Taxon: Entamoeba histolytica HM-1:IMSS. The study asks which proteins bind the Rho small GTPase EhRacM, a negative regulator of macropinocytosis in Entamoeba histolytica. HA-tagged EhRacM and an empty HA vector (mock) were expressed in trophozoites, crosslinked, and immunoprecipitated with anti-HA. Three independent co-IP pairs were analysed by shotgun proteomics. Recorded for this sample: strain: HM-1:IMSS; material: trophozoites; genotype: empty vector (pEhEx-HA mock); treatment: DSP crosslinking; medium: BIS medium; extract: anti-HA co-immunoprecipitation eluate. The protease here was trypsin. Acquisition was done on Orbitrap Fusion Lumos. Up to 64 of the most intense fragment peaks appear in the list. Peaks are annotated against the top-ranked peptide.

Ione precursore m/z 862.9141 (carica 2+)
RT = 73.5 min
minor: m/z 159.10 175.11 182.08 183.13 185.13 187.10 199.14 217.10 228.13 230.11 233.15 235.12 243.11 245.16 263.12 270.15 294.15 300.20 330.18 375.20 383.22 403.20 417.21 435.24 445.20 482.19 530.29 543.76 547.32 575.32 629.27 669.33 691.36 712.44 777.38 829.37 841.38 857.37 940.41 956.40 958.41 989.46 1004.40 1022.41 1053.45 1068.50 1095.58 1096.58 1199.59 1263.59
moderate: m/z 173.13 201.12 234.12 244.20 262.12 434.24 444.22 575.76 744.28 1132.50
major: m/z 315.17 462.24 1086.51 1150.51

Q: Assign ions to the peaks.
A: 294.15 y2 +M(ox)K; 669.33 y5 +FDL; 841.38 y7 +GD; 956.40 y8 +D; 1053.45 y9 +P; 1150.51 y10 +P; 575.76 y10++; 1263.59 y11 +I; 201.12 b2 +SI; 315.17 b3 +N; 462.24 b4 +F; 575.32 b5 +I; 777.38 y7-CH4SO; 989.46 y9-CH4SO; 1086.51 y10-CH4SO; 1132.50 y10-H2O; 543.76 y10-CH4SO++; 1199.59 y11-CH4SO; 444.22 b4-H2O; 445.20 b4-NH3; 173.13 a2; 434.24 a4; 547.32 a5; 228.13 int(IN); 234.12 int(NF-CO); 262.12 int(NF); 375.20 int(INF); 482.19 int(PPDGD)

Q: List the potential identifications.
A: SINFIPPDGDFDLM(ox)K [99%]

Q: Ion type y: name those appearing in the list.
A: y2, y5, y7, y8, y9, y10 and y11.

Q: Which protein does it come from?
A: AP-2 complex subunit mu, putative (EHI_124560, B1N355), residues 246 to 260; the same sequence is also encoded elsewhere (other genes: 1).

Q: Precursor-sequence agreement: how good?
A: With a calculated m/z of 862.9136, the error comes to +0.5 ppm.

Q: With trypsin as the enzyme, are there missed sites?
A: It has none.